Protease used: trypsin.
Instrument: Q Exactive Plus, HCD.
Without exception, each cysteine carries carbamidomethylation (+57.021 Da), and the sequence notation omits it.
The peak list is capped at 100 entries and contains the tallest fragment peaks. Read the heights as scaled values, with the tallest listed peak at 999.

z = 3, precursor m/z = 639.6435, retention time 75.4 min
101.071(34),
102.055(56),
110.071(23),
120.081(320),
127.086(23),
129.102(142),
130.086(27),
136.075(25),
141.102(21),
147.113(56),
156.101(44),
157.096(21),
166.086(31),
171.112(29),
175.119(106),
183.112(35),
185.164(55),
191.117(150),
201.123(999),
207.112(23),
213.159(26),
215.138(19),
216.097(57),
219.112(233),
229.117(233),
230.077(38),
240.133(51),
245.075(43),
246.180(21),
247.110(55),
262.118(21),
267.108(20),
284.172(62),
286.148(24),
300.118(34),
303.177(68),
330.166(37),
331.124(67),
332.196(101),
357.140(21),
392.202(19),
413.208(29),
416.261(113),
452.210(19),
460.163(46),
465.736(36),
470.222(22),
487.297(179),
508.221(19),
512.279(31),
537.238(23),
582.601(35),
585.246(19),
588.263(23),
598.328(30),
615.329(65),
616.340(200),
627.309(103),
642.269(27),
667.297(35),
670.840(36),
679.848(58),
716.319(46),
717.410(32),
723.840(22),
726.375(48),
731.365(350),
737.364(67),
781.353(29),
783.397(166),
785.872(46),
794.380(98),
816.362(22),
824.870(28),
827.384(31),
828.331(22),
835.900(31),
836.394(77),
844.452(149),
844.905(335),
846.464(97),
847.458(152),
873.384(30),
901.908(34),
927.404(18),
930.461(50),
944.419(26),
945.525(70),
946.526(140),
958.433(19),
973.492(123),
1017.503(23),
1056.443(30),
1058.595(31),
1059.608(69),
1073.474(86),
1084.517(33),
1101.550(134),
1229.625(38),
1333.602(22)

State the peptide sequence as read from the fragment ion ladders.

A precursor at m/z 639.6435 with charge 3+ means a neutral mass of 1915.909 Da.

y series, C-terminal residue first, counted from water plus a proton (19.018):
y1 175.119: +156.101 = R
y2 303.177: +128.058 = Q
y3 416.261: +113.084 = L/I
y4 487.297: +71.036 = A
y5 616.340: +129.043 = E
y6 731.365: +115.025 = D
y7 844.452: +113.087 = L/I
y8 973.492: +129.040 = E
y9 1101.550: +128.058 = Q
Subtracting the last y ion from MH+: 815.37 = a stretch that the mass alone does not identify

Beginning at a proton (1.007), read the b ions from the N-terminus:
b2 229.117: +228.110 = a mass that would fit D + L/I, or E + V, or M + P
b3 330.166: +101.049 = T
b 816.362: +486.196 = a stretch that the mass alone does not identify
b 944.419: +128.057 = Q
b 1073.474: +129.055 = E

The steps fix {228.110}T{486.196}QELDEALQR, where a mass stands for residues that they leave open. I and L are not distinguished.

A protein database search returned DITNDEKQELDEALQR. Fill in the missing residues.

228.110 Da is DI, whose residues add up to 228.111.
486.196 Da is NDEK, whose residues add up to 486.207.
The peptide's calculated mass is 1915.912 Da.

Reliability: almost certain, 99%
Marked peaks:
a2 201.123
y6 731.365
y14²⁺ 844.905
b2 229.117
y5 616.340
y4 487.297
y7 844.452
y9 1101.550
y8 973.492
y3 416.261
y1 175.119
y13²⁺ 794.380
b9 1073.474
y14-NH3²⁺ 836.394
y2 303.177
y12²⁺ 737.364
int TND 331.124
y10²⁺ 615.329
y11²⁺ 679.848
int TN 216.097
E immonium 102.055
int TNDE 460.163
y13-NH3²⁺ 785.872
int DE 245.075
int ND 230.077
b3 330.166
y11-H2O²⁺ 670.840
Q immonium 101.071
y9-NH3 1084.517
y14-H2O²⁺ 835.900
b9-NH3 1056.443
y5-H2O 598.328
b8 944.419
y2-NH3 286.148
b9²⁺ 537.238
b7 816.362
int IT 215.138
b8-NH3 927.404